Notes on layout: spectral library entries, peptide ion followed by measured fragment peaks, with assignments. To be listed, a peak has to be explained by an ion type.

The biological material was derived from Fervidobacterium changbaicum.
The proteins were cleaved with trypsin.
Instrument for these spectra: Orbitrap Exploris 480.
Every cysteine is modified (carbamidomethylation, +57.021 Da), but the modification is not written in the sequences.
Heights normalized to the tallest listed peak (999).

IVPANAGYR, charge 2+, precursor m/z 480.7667
136.075	112	Imm-Y
175.119	411	y1
185.165	553	a2
213.161	139	b2
283.140	77	PAN internal
366.178	67	y7-17^2+
374.690	505	y7^2+
395.202	101	y3
466.242	90	y4
580.284	398	y5
651.319	483	y6
731.354	45	y7-17
748.371	999	y7
Conf.: 99%

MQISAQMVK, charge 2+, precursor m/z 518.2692
129.102	391	y1-18
130.086	250	y1-17
147.113	326	y1
232.111	110	a2
243.080	317	b2-17
246.181	152	y2
260.106	999	b2
287.135	279	SAQ internal
331.145	76	AQM internal
377.222	256	y3
400.220	173	QISA internal
418.176	185	SAQM internal
443.742	117	y8-18^2+
488.256	71	y4-17
505.276	146	y4
531.260	142	b5
576.318	152	y5
642.289	75	b6-17
663.349	663	y6
776.434	903	y7
887.468	285	y8-17
904.489	137	y8
Conf.: 99%